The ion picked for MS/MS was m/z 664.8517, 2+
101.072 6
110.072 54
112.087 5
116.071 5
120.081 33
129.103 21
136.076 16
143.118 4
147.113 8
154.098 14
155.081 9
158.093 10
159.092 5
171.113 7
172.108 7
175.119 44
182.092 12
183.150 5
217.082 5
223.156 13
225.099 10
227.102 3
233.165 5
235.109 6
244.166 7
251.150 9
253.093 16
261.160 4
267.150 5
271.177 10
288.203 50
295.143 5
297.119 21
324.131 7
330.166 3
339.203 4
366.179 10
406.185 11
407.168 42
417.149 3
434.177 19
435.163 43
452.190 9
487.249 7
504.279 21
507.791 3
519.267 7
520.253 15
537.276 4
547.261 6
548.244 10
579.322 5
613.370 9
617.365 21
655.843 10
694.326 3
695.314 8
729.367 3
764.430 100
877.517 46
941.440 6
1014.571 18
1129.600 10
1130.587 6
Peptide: QADHIFISEIR
Estimated probability: 0.99
Elemental formula: C59H93N17O18 | Monoisotopic mass: 1327.6884 Da | Intensity explained: 74% | Bond coverage: 8 of 10 | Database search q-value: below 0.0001 | Organism: Neurospora crassa | Measured neutral mass: 1327.689 Da | Order taken from the database: Q1-A2, S8-E9
Annotation: 764.430 y6, 110.072 Imm-H, 288.203 y2, 877.517 y7, 175.119 y1, 435.163 b4-NH3, 120.081 Imm-F, 504.279 y4, 297.119 b3-H2O, 617.365 y5, 434.177 b4-H2O, 1014.571 y8, 253.093 internal-DH, 223.156 internal-HI-CO, 182.092 b2-H2O, 548.244 b5-NH3, 271.177 y2-NH3, 158.093 y1-NH3, 366.179 internal-DHI, 225.099 internal-DH-CO, 655.843 p-H2O++, 1129.600 y9, 452.190 b4, 251.150 internal-HI, 695.314 b6-NH3, 487.249 y4-NH3, 172.108 a2, 324.131 internal-ADH, 101.072 a1, 547.261 b5-H2O, 233.165 internal-IF-CO, 217.082 internal-SE, 112.087 Imm-R-NH3, 261.160 internal-IF, 330.166 internal-ISE, 507.791 y8++, 694.326 b6-H2O

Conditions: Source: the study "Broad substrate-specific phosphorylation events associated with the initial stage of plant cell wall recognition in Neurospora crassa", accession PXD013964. The analysed material came from Neurospora crassa. The sample: strain: FGSC 2489; genotype: wild type; medium: Vogel's salts, pre-grown on 2% sucrose; treatment: D-galacturonic acid + L-rhamnose; dose: 1 mM each; time: 2 minute. Enzyme used for proteolysis: trypsin. Note that the instrument was Q Exactive.